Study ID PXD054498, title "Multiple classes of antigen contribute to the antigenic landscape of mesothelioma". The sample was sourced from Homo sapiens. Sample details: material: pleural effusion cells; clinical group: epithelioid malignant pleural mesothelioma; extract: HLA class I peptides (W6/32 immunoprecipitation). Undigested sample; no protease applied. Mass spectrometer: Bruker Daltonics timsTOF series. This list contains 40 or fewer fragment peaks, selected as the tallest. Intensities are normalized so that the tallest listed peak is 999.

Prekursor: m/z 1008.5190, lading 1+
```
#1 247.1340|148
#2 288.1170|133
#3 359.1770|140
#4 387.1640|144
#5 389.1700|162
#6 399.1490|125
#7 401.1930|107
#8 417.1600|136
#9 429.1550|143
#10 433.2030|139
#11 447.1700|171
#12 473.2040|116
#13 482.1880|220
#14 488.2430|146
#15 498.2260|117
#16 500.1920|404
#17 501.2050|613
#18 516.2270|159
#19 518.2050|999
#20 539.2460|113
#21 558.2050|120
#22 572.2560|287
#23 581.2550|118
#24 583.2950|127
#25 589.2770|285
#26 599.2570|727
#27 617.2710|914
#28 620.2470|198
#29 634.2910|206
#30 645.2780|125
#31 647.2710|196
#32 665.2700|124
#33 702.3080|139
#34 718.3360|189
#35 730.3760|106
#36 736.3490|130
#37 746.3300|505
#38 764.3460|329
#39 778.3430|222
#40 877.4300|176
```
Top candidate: TETDAVFLL
How sure: 99%
Mods: none | Calculated monoisotopic mass: 1007.5175 Da | Mass error: -5.8 ppm | Matched intensity: 54% | Cleavages seen: 5 of 8 | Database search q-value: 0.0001 | Protein match: MORC family CW-type zinc finger protein 3 (MORC3, Q14149) | Protein positions: 748-756 | Species: Homo sapiens | Stretches of unproven order: T1-D4
Peak labels:
```
#1 247.1340|148 (n/a)
#2 288.1170|133 (int. TDA)
#3 359.1770|140 (n/a)
#4 387.1640|144 (n/a)
#5 389.1700|162 (n/a)
#6 399.1490|125 (n/a)
#7 401.1930|107 (n/a)
#8 417.1600|136 (int. ETDA)
#9 429.1550|143 (b4-H2O+)
#10 433.2030|139 (int. DAVF)
#11 447.1700|171 (b4+)
#12 473.2040|116 (n/a)
#13 482.1880|220 (n/a)
#14 488.2430|146 (n/a)
#15 498.2260|117 (n/a)
#16 500.1920|404 (b5-H2O+)
#17 501.2050|613 (n/a)
#18 516.2270|159 (n/a)
#19 518.2050|999 (b5+)
#20 539.2460|113 (n/a)
#21 558.2050|120 (n/a)
#22 572.2560|287 (n/a)
#23 581.2550|118 (n/a)
#24 583.2950|127 (n/a)
#25 589.2770|285 (a6+)
#26 599.2570|727 (b6-H2O+)
#27 617.2710|914 (b6+)
#28 620.2470|198 (n/a)
#29 634.2910|206 (n/a)
#30 645.2780|125 (n/a)
#31 647.2710|196 (n/a)
#32 665.2700|124 (n/a)
#33 702.3080|139 (n/a)
#34 718.3360|189 (n/a)
#35 730.3760|106 (n/a)
#36 736.3490|130 (a7+)
#37 746.3300|505 (b7-H2O+)
#38 764.3460|329 (b7+)
#39 778.3430|222 (n/a)
#40 877.4300|176 (b8+)
```